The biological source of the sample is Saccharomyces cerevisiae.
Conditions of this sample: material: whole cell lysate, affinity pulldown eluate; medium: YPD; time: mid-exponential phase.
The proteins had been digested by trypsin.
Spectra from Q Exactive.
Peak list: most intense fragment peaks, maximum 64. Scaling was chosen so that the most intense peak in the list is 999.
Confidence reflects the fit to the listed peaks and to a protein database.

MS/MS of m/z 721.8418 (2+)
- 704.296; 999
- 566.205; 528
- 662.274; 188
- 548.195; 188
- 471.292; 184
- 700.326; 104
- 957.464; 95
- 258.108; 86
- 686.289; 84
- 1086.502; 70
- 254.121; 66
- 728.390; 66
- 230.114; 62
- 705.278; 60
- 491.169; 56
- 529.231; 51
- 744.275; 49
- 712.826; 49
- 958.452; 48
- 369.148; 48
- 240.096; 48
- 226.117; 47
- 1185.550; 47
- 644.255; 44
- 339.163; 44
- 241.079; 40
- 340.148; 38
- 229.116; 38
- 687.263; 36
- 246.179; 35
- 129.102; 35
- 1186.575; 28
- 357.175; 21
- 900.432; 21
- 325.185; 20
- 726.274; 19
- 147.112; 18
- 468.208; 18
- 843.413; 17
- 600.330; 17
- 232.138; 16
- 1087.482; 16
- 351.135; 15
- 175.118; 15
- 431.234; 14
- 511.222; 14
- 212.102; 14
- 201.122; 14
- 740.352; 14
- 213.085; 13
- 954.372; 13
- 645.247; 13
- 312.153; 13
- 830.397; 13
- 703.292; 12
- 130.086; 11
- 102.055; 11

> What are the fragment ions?
102.055 -> E immonium | 129.102 -> y1-H2O | 130.086 -> y1-NH3 | 147.112 -> y1 | 230.114 -> a2 | 240.096 -> b2-H2O | 241.079 -> b2-NH3 | 246.179 -> y2 | 258.108 -> b2 | 325.185 -> PQV internal | 339.163 -> b3-H2O | 340.148 -> b3-NH3 | 357.175 -> b3 | 468.208 -> b4-H2O | 471.292 -> y4 | 600.330 -> y5 | 712.826 -> precursor-H2O(2+) | 728.390 -> y7 | 843.413 -> y8 | 900.432 -> y9 | 954.372 -> b10-H2O | 957.464 -> y10 | 1086.502 -> y11

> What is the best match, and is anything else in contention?
QEVEGGDGAEPQVK
ID confidence: 0.99

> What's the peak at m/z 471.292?
Identity of m/z 471.292: y4 - the last 4 residues (PQVK), charge 1+.

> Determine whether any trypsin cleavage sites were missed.
No.

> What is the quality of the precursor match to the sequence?
Taking 721.8415 as the calculated m/z, the error equals +0.4 ppm.

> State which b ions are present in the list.
b2 and b3.